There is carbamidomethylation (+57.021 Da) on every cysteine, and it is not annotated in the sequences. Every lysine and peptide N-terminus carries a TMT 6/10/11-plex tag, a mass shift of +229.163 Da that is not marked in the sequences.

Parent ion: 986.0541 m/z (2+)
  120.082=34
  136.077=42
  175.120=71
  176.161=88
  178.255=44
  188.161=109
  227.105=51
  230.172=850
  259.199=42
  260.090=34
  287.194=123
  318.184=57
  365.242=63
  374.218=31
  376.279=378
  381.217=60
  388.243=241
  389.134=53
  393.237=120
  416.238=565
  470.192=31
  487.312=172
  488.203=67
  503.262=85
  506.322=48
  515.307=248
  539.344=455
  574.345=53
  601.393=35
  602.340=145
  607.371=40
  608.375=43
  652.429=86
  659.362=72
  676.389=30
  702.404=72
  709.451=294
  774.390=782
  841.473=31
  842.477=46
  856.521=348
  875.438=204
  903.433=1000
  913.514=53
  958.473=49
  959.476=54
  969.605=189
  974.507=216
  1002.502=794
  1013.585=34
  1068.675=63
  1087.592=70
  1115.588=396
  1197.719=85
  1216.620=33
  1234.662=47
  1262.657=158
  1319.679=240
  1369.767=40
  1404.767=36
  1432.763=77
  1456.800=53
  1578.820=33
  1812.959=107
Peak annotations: {"120.082": "imm. F", "136.077": "imm. Y", "230.172": "whole tag", "259.199": "a1", "260.090": "internal SGD", "287.194": "b1", "318.184": "internal IFG", "376.279": "y1", "388.243": "a2", "389.134": "internal SGDQ(+0.98)", "416.238": "b2", "487.312": "a3", "515.307": "b3", "539.344": "y2", "574.345": "a4", "602.340": "b4", "652.429": "y3", "659.362": "b5", "676.389": "y10-H2O(2+)", "709.451": "y4", "774.390": "b6", "856.521": "y5", "875.438": "a7", "903.433": "b7", "969.605": "y6", "974.507": "a8", "1002.502": "b8", "1068.675": "y7", "1087.592": "a9", "1115.588": "b9", "1197.719": "y8", "1234.662": "a10", "1262.657": "b10", "1319.679": "b11", "1369.767": "y10", "1404.767": "a12", "1432.763": "b12", "1456.800": "y11"}
Interpretation: GEVSGDQ(+0.98)VIFGIYK (99%)
Formula: C85[13C]8H145N17[15N]2O27
Calculated monoisotopic mass: 1970.0766 Da
Error: +8.6 ppm
Share of listed intensity explained: 85%
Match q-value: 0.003
Protein: Pyridoxamine 5'-phosphate oxidase-related FMN-binding (Dhaf_0013, B8FXX7)
Observed mass: 1970.094 Da
Order not fixed by the main ion series: none

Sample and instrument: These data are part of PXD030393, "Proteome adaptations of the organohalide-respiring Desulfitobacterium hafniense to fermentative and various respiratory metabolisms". Taxon: Desulfitobacterium hafniense DCB-2. Sample conditions: strain: DCB-2; material: cells; extract: OFF-Gel peptide fraction; fraction: 01. Digestion was done with trypsin. Fragmentation by HCD; spectra measured on Orbitrap Fusion Lumos.